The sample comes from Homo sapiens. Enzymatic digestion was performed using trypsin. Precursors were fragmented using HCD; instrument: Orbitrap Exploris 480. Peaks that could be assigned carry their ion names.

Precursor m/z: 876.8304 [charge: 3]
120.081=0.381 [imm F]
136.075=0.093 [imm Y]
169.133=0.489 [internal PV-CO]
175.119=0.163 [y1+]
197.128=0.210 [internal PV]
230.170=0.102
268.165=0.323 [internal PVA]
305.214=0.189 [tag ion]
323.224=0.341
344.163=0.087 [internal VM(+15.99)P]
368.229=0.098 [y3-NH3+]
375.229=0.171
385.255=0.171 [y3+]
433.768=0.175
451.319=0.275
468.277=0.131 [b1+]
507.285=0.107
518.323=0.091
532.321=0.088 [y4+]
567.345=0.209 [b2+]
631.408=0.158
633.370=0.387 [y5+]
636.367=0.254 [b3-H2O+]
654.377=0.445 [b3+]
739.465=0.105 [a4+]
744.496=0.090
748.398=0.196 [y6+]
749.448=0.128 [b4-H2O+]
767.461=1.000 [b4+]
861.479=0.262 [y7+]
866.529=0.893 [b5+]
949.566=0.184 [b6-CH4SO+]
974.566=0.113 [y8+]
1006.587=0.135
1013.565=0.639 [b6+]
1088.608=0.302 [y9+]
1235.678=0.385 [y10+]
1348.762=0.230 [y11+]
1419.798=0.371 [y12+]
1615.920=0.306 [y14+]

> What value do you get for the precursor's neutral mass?
2627.469 Da. Working: subtract the proton mass 1.00728 from the m/z, then multiply by 3.

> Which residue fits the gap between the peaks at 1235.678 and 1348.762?
The spacing of 113.084 matches leucine or isoleucine (L/I), whose residue mass is 113.084.

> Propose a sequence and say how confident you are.
(+304.21)-YVSLVM(+15.99)PVALFNLIDTFPLR
Certainty: 99%

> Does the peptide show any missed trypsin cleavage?
Missed cleavages: none.